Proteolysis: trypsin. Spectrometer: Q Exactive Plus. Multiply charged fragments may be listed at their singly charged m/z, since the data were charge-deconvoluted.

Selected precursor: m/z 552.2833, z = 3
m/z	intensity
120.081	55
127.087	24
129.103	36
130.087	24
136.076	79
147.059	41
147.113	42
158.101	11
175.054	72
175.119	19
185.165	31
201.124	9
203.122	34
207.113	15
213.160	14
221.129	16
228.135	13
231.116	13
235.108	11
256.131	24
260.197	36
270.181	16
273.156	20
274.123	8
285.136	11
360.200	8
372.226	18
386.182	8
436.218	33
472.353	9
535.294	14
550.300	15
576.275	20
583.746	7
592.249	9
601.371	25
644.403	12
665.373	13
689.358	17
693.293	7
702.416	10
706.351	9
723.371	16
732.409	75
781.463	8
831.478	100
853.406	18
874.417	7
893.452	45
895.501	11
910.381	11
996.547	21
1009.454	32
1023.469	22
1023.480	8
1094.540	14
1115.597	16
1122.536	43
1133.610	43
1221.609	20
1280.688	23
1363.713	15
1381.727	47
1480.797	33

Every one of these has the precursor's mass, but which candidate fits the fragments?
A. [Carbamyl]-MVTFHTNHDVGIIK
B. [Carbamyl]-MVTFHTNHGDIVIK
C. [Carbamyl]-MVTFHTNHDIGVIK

B

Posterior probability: 90%
Interpreted peaks: 175.05: b1, 120.08: Imm-F, 1381.73: y12, 1133.61: y10, 147.11: y1, 147.06: a1, 129.10: y1-18, 260.20: y2, 1480.80: y13, 130.09: y1-17, 1280.69: y11, 996.55: y9, 1115.60: y10-18, 1363.71: y12-18, 644.40: y6, 895.50: y8, 472.35: y4, 592.25: b10(2+), 781.46: y7, 386.18: internal TFH, 274.12: b2, 583.75: b10-17(2+)